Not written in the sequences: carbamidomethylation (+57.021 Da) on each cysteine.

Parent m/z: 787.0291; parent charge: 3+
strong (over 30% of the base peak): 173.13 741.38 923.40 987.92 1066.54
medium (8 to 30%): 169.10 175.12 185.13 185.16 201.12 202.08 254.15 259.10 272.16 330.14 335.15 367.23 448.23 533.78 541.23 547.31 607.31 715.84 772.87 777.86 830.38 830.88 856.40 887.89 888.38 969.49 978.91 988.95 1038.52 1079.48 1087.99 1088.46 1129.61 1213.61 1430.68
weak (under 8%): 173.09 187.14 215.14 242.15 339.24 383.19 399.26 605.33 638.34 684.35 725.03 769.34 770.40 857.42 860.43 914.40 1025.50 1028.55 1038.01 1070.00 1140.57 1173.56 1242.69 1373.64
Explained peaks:
y(1): 175.12
y(2): 335.15
y(3): 448.23
y(4): 547.31
y(5): 684.35
y(6): 741.38
y(7): 856.40
y(8): 969.49
y(9): 1066.54
y(9)(2+): 533.78
y(10): 1213.61
y(10)(2+): 607.31
y(11): 1373.64
y(12): 1430.68
y(12)(2+): 715.84
y(13)(2+): 772.87
y(14)(2+): 830.38
y(15)(2+): 887.89
y(16)(2+): 923.40
y(17)(2+): 987.92
y(19)(2+): 1087.99
b(2): 185.13
b(3): 272.16
y(16)-H2O(2+): 914.40
y(17)-H2O(2+): 978.91
y(19)-NH3(2+): 1079.48
b(3)-H2O: 254.15
b(4)-H2O: 367.23
LS-CO internal: 173.13
LS internal: 201.12
PLDG internal: 383.19
y(14)(2+) 13C: 830.88
Candidate: ALSIEADDNGCFPLDGHVLCR
ID confidence: very high, 99%
Modifications: only the fixed ones
Monoisotopic mass: 2358.0733 Da
Explained intensity: 70%
Cleavages seen: 19 of 20
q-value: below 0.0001

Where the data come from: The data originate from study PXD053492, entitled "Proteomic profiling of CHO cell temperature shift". The sample comes from Cricetulus griseus. Recorded for this sample: strain: CHO-K1 (monoclonal antibody producing); material: cells; medium: SFM-II; treatment: temperature shift to 31 °C. Protein cleavage by trypsin. Mass spectrometer: Orbitrap Eclipse. Fragmentation method: HCD.